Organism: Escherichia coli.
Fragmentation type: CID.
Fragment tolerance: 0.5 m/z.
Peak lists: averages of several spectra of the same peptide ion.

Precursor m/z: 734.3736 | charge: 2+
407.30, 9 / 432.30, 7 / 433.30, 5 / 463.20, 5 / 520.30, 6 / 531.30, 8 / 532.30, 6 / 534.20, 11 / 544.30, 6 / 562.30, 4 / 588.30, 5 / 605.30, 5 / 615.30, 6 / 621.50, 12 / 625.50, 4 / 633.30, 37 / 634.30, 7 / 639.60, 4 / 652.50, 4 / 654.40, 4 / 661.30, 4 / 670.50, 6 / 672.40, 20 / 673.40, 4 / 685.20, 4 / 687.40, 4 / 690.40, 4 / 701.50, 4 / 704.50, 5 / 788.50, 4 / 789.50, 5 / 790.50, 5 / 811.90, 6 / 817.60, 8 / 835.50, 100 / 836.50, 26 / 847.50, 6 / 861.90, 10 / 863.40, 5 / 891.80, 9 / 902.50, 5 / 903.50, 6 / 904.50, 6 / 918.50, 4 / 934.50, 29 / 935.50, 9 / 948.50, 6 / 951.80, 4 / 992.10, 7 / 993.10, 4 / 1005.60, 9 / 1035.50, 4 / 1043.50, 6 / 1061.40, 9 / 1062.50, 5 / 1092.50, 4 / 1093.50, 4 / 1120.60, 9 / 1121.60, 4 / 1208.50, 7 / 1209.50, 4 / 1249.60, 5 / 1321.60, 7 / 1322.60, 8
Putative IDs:
1. AFEDAVVDTLM(ox)IK (99%)
Mods: oxidation on M11; Elemental formula: C65H106N14O22S; Bond coverage: 10 of 12; Protein match: tRNA N6-adenosine threonylcarbamoyltransferase (tsaD, P05852); Organism: Escherichia coli; Order taken from the database: A1-F2, V7-D8
Assignments:
835.50: y7
633.30: b6
934.50: y8
836.50: y7 13C
621.50: y5
534.20: b5
935.50: y8 13C
1005.60: y9
1120.60: y10
1061.40: b10
407.30: y3
1321.60: b12
634.30: b6 13C
1208.50: b11
615.30: b6-H2O
948.50: b9
847.50: b8
1043.50: b10-H2O
520.30: y4
463.20: b4
605.30: a6
1249.60: y11
1062.50: b10 13C
1209.50: b11 13C
1121.60: y10 13C